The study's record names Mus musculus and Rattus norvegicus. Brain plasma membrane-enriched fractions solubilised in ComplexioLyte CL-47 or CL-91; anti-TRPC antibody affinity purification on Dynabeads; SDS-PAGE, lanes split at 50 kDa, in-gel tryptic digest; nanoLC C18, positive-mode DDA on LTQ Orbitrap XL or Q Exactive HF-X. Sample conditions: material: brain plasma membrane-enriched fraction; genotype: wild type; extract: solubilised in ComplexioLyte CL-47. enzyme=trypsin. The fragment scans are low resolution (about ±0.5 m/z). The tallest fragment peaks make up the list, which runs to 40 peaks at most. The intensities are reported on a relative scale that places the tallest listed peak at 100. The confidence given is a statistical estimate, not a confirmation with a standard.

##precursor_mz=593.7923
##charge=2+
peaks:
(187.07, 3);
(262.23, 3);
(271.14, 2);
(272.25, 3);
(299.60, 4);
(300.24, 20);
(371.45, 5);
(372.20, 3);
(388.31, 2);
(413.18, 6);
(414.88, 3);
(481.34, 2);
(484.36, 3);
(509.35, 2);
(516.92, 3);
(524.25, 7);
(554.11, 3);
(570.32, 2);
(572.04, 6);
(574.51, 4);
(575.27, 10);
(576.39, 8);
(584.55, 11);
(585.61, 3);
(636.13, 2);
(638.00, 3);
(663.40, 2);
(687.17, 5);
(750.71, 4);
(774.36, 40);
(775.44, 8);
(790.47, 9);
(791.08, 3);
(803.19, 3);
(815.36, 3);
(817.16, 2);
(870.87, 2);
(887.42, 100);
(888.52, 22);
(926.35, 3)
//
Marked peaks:
ion	m/z
y2 +DK	262.23
y4 +FD	524.25
y6 +SY	774.36
y7 +L	887.42
b2 +LW	300.24
b3 +L	413.18
b5 +SY	663.40
a2	272.25
precursor-H2O^2+	584.55
y6 isotope	775.44
y7 isotope	888.52
Ranked matches:
#1 LWLSYFDDK - 99%
PTMs: none
Formula: C58H79N11O16
Theoretical neutral mass: 1185.5706 Da
Mass error: -0.5 ppm
Backbone bonds with an ion: 4 of 8
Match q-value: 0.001
Neutral mass: 1185.570 Da